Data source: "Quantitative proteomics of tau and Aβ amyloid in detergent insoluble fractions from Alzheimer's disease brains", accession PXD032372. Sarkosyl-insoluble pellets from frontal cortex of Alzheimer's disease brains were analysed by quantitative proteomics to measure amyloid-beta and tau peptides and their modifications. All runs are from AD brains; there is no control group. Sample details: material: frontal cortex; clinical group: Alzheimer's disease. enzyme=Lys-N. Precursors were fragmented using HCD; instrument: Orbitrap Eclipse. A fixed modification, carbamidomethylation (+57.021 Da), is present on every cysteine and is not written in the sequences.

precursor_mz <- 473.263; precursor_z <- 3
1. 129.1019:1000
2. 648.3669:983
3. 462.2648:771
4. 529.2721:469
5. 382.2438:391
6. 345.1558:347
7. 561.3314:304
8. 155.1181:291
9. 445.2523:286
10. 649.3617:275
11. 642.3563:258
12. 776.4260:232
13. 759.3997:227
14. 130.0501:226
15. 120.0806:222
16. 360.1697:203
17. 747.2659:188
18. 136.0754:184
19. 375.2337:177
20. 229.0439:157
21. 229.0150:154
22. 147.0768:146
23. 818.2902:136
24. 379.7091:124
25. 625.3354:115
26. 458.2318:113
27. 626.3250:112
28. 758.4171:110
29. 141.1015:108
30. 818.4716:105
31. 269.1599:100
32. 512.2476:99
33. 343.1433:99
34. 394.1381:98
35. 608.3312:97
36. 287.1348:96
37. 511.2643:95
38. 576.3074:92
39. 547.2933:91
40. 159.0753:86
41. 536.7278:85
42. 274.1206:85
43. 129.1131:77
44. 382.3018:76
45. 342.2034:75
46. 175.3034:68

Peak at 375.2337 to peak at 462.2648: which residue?
Observed 87.0311, residue mass 87.0320, matched to serine (S).

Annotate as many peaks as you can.
ion	m/z
y3 +LRS	375.2337
y4 +S	462.2648
y5 +V	561.3314
y6 +S	648.3669
y7 +Q	776.4260
y8 2+ +L	445.2523
b4	458.2318
b5 +A	529.2721
b6 +L	642.3563
y7-H2O	758.4171
y7-NH3	759.3997
y7-H2O 2+	379.7091
b5-H2O	511.2643
b5-NH3	512.2476
b6-NH3	625.3354
internal NTA	287.1348
imm(R)	129.1131

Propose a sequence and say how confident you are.
KNNTALQSVSLRS - 0.99

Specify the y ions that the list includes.
y3, y4, y5, y6, y7 and y8.